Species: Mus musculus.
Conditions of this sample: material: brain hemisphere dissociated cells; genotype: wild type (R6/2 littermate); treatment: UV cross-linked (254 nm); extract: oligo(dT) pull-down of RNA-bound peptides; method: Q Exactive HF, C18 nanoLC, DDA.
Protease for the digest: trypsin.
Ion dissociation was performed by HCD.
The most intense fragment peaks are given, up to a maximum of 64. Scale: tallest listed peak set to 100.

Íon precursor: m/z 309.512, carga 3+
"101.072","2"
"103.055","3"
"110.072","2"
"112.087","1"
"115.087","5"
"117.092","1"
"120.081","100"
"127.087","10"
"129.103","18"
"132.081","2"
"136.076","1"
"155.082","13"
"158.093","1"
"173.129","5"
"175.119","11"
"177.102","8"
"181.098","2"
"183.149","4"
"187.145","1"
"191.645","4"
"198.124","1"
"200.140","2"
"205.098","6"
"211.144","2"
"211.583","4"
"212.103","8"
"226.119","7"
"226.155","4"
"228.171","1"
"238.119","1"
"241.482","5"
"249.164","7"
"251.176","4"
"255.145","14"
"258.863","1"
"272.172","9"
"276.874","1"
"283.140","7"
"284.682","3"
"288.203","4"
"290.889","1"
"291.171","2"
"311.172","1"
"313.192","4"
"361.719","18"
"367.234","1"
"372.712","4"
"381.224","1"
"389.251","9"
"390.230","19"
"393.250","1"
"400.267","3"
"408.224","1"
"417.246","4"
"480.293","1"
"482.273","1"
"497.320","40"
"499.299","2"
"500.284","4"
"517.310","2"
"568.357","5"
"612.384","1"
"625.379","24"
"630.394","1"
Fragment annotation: 112.087 -> imm R-NH3 | 120.081 -> imm F | 127.087 -> int(GP-CO) | 155.082 -> int(GP) | 158.093 -> y1-NH3 | 175.119 -> y1 | 177.102 -> a2 | 205.098 -> b2 | 212.103 -> int(GPG) | 226.119 -> int(PGA) | 226.155 -> int(PK) | 241.482 -> y7+++ | 249.164 -> y4++ | 255.145 -> y2-NH3 | 272.172 -> y2 | 283.140 -> int(GPGA) | 284.682 -> y5++ | 313.192 -> y6++ | 361.719 -> y7++ | 390.230 -> y8++ | 400.267 -> y3 | 480.293 -> y4-NH3 | 497.320 -> y4 | 568.357 -> y5 | 625.379 -> y6
Best match: FGPGAPKPR, probability 99%
Modifications: none | Elemental formula: C43H67N13O10 | Calculated monoisotopic mass: 925.5134 Da | Protein: Cholesterol 24-hydroxylase (Cyp46a1, Q9WVK8) | Residues: 416-424 | Measured neutral mass: 925.514 Da